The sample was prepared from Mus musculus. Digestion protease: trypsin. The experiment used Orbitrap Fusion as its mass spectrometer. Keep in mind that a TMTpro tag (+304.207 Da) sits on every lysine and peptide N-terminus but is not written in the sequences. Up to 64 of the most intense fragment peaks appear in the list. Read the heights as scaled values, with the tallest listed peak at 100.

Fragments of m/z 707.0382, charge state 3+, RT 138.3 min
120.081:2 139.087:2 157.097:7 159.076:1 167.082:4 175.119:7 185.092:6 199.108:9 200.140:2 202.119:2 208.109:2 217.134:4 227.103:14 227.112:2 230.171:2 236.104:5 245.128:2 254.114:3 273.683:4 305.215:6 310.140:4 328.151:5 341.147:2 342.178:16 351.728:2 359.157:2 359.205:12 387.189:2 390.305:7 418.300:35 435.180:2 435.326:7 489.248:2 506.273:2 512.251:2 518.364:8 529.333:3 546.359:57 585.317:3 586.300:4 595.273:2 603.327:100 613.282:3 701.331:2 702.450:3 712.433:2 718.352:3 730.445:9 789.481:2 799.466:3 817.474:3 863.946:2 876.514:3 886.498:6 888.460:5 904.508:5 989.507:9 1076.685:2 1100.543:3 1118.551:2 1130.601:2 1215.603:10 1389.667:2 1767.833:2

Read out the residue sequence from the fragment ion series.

The precursor at m/z 707.0382, charge 3+, has a neutral mass of 2118.093 Da.

y ladder as read from the C-terminus, with water plus a proton (19.018) as the base:
y1 175.119: +156.101 = R
y3 359.205: +184.086 = maybe P + S; order not shown
y4 506.273: +147.068 = F
y5 603.327: +97.054 = P
y6 718.352: +115.025 = D
y8 888.460: +170.108 = maybe A + V, or G + L/I; order not shown
y9 989.507: +101.047 = T
y10 1118.551: +129.044 = E
y11 1215.603: +97.052 = P
y13 1389.667: +174.064 = maybe A + C, or S + S; order not shown
Mass difference, last y ion to MH+: 729.43 = a gap, not read here

Here is the b series, read from the N-terminus and starting from a proton (1.007):
b1 418.300: +417.293 = L/I with the terminal +304.21
b2 546.359: +128.059 = Q
b4 730.445: +184.086 = maybe P + S; order not shown
b5 817.474: +87.029 = S
b6 904.508: +87.034 = S
b8 1130.601: +226.093 = maybe E + P; order not shown

So far the sequence reads LQ[184.086 Da]SSPET[170.108 Da]DPF[184.086 Da]R, with masses in place of the unread parts. Mass does not tell L from I, so L stands for either.

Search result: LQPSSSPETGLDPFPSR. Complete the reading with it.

- PS: calculated 184.085, observed 184.086
- GL: calculated 170.106, observed 170.108
- PS: calculated 184.085, observed 184.086
Calculated mass 2118.092 Da; observed 2118.093 Da.

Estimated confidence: confident
Labelled peaks: y1 at 175.119, y3 at 359.205, y4 at 506.273, y5 at 603.327, y6 at 718.352, y8 at 888.460, y9 at 989.507, y10 at 1118.551, y11 at 1215.603, y13 at 1389.667, b1 at 418.300, b2 at 546.359, b4 at 730.445, b5 at 817.474, b6 at 904.508, b8 at 1130.601, y2-NH3 at 245.128, y3-NH3 at 342.178, y4-NH3 at 489.248, y5-H2O at 585.317, y5-NH3 at 586.300, y6-NH3 at 701.331, y10-H2O at 1100.543, b2-NH3 at 529.333, b4-H2O at 712.433, b5-H2O at 799.466, b6-H2O at 886.498, a1 at 390.305, a2 at 518.364, a4 at 702.450, a5 at 789.481, a6 at 876.514, internal PS-CO at 157.097, internal TG at 159.076, internal PS-H2O at 167.082, internal PS at 185.092, internal PE-CO at 199.108, internal PE at 227.103, internal PET-H2O at 310.140, internal PET at 328.151, internal PSSS at 359.157, internal TGLD at 387.189, internal PETGLD at 613.282, immonium F at 120.081, tag ion at 305.215